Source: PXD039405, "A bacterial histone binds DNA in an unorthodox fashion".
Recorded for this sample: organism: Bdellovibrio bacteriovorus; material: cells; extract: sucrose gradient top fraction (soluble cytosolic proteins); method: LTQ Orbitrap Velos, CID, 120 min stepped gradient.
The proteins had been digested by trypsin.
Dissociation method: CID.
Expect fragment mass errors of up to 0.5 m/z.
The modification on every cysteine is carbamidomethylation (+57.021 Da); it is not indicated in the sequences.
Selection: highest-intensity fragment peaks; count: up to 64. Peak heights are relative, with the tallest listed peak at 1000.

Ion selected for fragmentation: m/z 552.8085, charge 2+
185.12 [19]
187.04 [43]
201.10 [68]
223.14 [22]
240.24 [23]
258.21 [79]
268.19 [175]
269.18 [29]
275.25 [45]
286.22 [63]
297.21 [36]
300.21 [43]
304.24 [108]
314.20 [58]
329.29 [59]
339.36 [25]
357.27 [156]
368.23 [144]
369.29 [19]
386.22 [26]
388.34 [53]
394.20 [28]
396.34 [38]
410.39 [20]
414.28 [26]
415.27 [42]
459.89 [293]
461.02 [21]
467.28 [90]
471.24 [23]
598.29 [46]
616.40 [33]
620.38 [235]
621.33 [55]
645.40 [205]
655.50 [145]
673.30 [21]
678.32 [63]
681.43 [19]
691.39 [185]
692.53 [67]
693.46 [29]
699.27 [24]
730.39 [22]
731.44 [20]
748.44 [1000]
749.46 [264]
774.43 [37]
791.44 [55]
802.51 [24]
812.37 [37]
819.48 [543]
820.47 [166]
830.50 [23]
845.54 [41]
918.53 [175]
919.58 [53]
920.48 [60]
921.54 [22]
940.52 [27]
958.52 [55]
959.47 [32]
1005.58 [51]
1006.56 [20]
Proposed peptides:
1) VSVAGAMTLQK - high
Modifications: none
Molecular formula: C47H85N13O15S
Precursor error: +1.4 ppm
Share of listed intensity explained: 73%
Protein match: Long-chain-fatty-acid--CoA ligase (AZI86_14930, A0A150WKD9)
Protein positions: 329-339
Organism: Bdellovibrio bacteriovorus
Stretches of unproven order: none
Peak assignments:
b2: 187.04
b3-H2O: 268.19
y2: 275.25
b3: 286.22
a4: 329.29
b4-H2O: 339.36
b4: 357.27
a5: 386.22
y3: 388.34
b5-H2O: 396.34
b5: 414.28
y9++: 459.89
b6-H2O: 467.28
b7-H2O: 598.29
b7: 616.40
y5: 620.38
y5 isotope: 621.33
y6-H2O: 673.30
y6: 691.39
y6 isotope: 692.53
y7-H2O: 730.39
y7: 748.44
y7 isotope: 749.46
b9-H2O: 812.37
y8: 819.48
y8 isotope: 820.47
b9: 830.50
y9: 918.53
y9 isotope: 919.58
b10-H2O: 940.52
b10: 958.52
b10 isotope: 959.47
y10: 1005.58
y10 isotope: 1006.56